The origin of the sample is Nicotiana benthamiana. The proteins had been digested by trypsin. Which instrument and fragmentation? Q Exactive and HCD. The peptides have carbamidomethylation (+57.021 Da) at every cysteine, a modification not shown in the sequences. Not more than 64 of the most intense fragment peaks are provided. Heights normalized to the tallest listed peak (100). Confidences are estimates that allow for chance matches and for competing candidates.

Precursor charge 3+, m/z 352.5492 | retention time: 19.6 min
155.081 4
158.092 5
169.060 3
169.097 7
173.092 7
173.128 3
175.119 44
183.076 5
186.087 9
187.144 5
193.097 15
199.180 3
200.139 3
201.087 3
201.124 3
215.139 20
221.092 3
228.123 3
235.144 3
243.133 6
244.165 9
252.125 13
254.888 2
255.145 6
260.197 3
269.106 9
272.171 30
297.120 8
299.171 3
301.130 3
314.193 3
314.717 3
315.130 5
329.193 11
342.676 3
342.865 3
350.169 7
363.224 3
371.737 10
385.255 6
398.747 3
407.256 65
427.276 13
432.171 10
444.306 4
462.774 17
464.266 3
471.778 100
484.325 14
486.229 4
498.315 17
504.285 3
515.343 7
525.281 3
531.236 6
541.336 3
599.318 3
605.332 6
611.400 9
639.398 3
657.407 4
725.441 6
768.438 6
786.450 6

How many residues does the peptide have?
The peptide is 9 residues long.

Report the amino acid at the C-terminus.
Arginine, written R.

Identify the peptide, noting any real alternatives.
IEANLALRR
Conf.: 99%

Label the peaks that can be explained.
175.119	y1
444.306	y3
515.343	y4
314.717	y5(2+)
371.737	y6(2+)
407.256	y7(2+)
471.778	y8(2+)
243.133	b2
158.092	y1-NH3
314.193	y2-NH3
427.276	y3-NH3
498.315	y4-NH3
611.400	y5-NH3
725.441	y6-NH3
363.224	y6-NH3(2+)
398.747	y7-NH3(2+)
462.774	y8-H2O(2+)
215.139	a2
173.092	internal EA-CO
183.076	internal EA-H2O
186.087	internal AN
201.087	internal EA
297.120	internal EAN-H2O
299.171	internal ANL
315.130	internal EAN

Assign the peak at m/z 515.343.
The peak at m/z 515.343 is assigned to y4, which represents the last 4 residues (ALRR), charge 1+.

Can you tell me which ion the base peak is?
m/z: 471.778 | Ion: y8(2+) | Description: the last 8 residues (EANLALRR), charge 2+

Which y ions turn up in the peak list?
y1, y3, y4, y5, y6, y7 and y8.